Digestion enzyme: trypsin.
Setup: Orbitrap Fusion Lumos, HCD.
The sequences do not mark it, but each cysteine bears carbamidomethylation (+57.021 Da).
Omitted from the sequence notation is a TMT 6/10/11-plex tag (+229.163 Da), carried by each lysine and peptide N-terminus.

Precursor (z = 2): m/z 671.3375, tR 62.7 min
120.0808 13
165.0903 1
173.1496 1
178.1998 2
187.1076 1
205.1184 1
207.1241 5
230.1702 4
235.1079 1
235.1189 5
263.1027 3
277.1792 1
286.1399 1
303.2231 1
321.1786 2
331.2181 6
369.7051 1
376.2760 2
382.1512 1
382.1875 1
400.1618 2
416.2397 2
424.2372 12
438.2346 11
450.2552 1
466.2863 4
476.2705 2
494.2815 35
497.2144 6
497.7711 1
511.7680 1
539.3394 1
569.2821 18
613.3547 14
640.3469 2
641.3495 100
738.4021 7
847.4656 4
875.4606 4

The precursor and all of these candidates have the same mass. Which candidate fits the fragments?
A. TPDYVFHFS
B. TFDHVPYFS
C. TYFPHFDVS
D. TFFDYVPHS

It is C, TYFPHFDVS. The b and y ion matches total 1 for A, 1 for B, 9 for C and 1 for D.

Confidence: 99%
Annotated peaks: 120.0808 Imm-F, 187.1076 y2-H2O, 205.1184 y2, 207.1241 PH-CO internal, 230.1702 cleaved tag, 235.1079 FD-CO internal, 235.1189 PH internal, 263.1027 FD internal, 303.2231 a1, 331.2181 b1, 382.1875 FPH internal, 400.1618 HFD internal, 438.2346 b5^2, 466.2863 a2, 476.2705 b2-H2O, 494.2815 b2, 497.2144 PHFD internal, 511.7680 b6^2, 569.2821 b7^2, 613.3547 a3, 641.3495 b3, 738.4021 b4, 847.4656 a5, 875.4606 b5